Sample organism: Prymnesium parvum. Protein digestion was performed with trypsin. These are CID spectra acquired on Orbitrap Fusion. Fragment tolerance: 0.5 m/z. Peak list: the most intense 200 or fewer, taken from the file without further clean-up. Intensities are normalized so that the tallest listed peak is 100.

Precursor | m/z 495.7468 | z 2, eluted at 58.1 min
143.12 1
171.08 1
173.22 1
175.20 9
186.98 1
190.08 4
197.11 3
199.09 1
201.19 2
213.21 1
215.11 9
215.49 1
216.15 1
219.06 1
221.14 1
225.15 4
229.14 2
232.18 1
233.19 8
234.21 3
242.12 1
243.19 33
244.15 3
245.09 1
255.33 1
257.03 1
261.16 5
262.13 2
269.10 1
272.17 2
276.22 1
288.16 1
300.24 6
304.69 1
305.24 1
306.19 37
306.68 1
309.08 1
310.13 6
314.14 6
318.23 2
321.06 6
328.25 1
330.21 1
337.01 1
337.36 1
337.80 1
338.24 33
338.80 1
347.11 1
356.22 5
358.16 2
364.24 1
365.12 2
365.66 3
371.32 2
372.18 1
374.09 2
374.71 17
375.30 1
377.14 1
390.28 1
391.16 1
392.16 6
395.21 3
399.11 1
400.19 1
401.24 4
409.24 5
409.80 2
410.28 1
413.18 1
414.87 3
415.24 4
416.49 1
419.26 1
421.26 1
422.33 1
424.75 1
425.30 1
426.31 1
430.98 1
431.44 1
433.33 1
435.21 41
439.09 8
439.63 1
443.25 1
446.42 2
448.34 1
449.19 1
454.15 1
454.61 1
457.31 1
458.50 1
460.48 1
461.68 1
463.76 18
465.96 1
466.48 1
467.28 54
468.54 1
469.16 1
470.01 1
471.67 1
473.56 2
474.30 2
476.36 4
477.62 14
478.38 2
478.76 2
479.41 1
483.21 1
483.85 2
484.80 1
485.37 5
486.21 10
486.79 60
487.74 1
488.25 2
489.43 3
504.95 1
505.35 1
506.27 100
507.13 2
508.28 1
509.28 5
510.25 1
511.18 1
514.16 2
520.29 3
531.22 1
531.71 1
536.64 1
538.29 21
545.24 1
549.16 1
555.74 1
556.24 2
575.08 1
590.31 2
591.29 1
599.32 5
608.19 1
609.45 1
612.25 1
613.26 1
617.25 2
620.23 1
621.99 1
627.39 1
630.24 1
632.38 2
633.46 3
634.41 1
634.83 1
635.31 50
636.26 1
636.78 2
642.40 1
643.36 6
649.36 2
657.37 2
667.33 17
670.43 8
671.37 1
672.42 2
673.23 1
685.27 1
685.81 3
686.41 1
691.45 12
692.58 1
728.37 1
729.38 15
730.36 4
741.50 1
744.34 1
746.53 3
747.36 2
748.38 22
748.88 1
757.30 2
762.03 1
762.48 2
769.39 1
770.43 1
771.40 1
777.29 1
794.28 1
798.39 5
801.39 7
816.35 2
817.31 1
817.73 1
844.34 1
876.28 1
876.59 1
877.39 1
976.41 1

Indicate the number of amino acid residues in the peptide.
Number of residues: 8.

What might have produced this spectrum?
ELLEAEMR
Probability: 0.99
Competing matches: n/a

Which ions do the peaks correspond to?
y1 175.20, a2 215.11, b2-H2O 225.15, b2 243.19, y2 306.19, b3-H2O 338.24, b3 356.22, y6++ 374.71, y3 435.21, b4-H2O 467.28, b4 485.37, prec-H2O++ 486.79, y4-H2O 488.25, y4 506.27, y4 iso1 507.13, b5-H2O 538.29, b5 556.24, y5-H2O 617.25, y5 635.31, y5 iso1 636.26, b6-H2O 667.33, y6 748.38, b7-H2O 798.39

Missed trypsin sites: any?
No site was missed.

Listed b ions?
b2, b3, b4 and b5.

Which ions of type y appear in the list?
y1, y2, y3, y4, y5 and y6.

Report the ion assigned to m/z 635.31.
m/z 635.31, ion y5, the last 5 residues (EAEMR), charge 1+.